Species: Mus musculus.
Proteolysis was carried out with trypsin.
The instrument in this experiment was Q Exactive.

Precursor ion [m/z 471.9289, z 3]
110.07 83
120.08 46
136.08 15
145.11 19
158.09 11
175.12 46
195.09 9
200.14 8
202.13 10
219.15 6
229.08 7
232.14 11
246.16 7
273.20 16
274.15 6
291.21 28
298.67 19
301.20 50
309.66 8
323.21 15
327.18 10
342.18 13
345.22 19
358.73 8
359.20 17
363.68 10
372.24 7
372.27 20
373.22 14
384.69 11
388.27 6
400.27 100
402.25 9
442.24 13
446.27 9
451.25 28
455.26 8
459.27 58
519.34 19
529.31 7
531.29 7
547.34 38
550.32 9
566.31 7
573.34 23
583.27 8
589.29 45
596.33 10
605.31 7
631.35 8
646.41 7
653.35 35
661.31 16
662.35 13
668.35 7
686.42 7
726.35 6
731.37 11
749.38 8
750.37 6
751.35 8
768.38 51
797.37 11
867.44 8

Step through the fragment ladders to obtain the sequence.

The precursor m/z of 471.9289 at charge 3+ translates to a neutral mass of 1412.765 Da.

y ladder (C-terminus first), start = water + proton (19.018):
y1 175.12: +156.10 = R
y2 232.14: +57.02 = G
y3 345.22: +113.08 = L/I
y4 459.27: +114.05 = N
y5 596.33: +137.06 = H
y6 653.35: +57.02 = G
y7 768.38: +115.03 = a gap consistent with D
y8 867.44: +99.06 = V
The last y ion falls 546.33 short of MH+, which corresponds to an unassigned stretch

In the b series, reading runs from the N-terminus and begins at a proton (1.007):
b1 202.13: +201.12 = G with the terminal +144.10
b2 301.20: +99.07 = V
b3 400.27: +99.07 = V
b4 547.34: +147.07 = F
b5 646.41: +99.07 = V

What the steps support is [+144.1021]-GVVFV{115.03}GHNLGR; they leave the rest open. L = Leu or Ile.

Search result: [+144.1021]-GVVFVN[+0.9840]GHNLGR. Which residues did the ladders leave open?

N[+0.9840] accounts for the 115.03 gap (calc. 115.027).
The peptide's calculated mass is 1412.765 Da.

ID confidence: very strong
Annotated peaks: 175.12 -> y1 +R, 232.14 -> y2 +G, 345.22 -> y3 +L, 459.27 -> y4 +N, 596.33 -> y5 +H, 298.67 -> y5 2+, 653.35 -> y6 +G, 327.18 -> y6 2+, 768.38 -> y7 +N[+0.9840], 384.69 -> y7 2+, 867.44 -> y8 +V, 202.13 -> b1 +[+144.1021]-G, 301.20 -> b2 +V, 400.27 -> b3 +V, 547.34 -> b4 +F, 646.41 -> b5 +V, 158.09 -> y1-NH3, 442.24 -> y4-NH3, 751.35 -> y7-NH3, 273.20 -> a2, 372.27 -> a3, 519.34 -> a4, 195.09 -> internal GH, 110.07 -> immonium H, 120.08 -> immonium F, 145.11 -> whole tag